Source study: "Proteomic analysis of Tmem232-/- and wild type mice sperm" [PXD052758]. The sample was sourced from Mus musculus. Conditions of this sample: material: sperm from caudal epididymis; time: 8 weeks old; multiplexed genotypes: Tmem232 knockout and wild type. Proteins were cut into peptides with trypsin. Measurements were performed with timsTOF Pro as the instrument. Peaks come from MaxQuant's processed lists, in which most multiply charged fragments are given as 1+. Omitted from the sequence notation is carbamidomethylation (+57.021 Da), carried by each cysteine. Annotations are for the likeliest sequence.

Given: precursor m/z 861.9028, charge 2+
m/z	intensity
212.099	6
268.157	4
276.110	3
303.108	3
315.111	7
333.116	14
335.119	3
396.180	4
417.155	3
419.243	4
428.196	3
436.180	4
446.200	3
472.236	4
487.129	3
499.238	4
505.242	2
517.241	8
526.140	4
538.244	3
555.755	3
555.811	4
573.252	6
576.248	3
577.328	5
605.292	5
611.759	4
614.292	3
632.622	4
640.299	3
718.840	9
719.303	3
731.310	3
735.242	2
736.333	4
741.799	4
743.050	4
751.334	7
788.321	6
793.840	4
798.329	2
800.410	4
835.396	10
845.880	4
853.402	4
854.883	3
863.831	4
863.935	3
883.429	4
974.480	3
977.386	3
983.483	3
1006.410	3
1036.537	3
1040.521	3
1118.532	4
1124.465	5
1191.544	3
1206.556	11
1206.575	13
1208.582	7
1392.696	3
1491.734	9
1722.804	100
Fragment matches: b3-18 315.11 | b3 333.12 | y3 419.24 | b4-18 428.20 | b4 446.20 | b5-18 499.24 | b5 517.24 | b6 614.29 | y7 835.40 | parent-17^2 853.40 | y10 1206.58 | y13 1491.73 | parent 1722.80
Peptide candidates:
1. CATIAPHHTAEDMLR (99%)
PTMs: only the fixed ones
Formula: C71H115N23O23S2
Calculated monoisotopic mass: 1721.7978 Da
Mass error: -3.9 ppm
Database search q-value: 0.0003
Taxon: Mus musculus
Measured neutral mass: 1721.791 Da